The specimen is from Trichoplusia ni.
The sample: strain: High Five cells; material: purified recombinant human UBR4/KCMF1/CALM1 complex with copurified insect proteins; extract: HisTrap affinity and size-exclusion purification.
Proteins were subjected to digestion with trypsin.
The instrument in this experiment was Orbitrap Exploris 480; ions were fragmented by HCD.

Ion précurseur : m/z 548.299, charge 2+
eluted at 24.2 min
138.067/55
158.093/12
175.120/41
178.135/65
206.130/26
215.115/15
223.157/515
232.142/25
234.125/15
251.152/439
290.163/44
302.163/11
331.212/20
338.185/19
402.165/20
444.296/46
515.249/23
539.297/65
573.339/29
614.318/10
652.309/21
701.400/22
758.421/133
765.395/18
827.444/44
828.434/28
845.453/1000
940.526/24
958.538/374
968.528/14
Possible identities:
1. HLSGQELVGR | 99%
Modified residues: none
Molecular formula: C46H78N16O15
Theoretical neutral mass: 1094.5833 Da
Intensity explained: 92%
Backbone bonds with an ion: 9 of 9
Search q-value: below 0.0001
Protein: Xaa-Pro aminopeptidase 3 (LOC113494580, A0A7E5VKQ5)
Residues: 403-412
Taxon: Trichoplusia ni
Neutral mass: 1094.583 Da
Peak labels:
158.093 y1-NH3
175.120 y1
215.115 y2-NH3
223.157 a2
232.142 y2
251.152 b2
331.212 y3
338.185 b3
402.165 int. SGQE
444.296 y4
539.297 precursor-H2O^2
573.339 y5
652.309 b6
701.400 y6
758.421 y7
765.395 b7
827.444 y8-H2O
828.434 y8-NH3
845.453 y8
940.526 y9-H2O
958.538 y9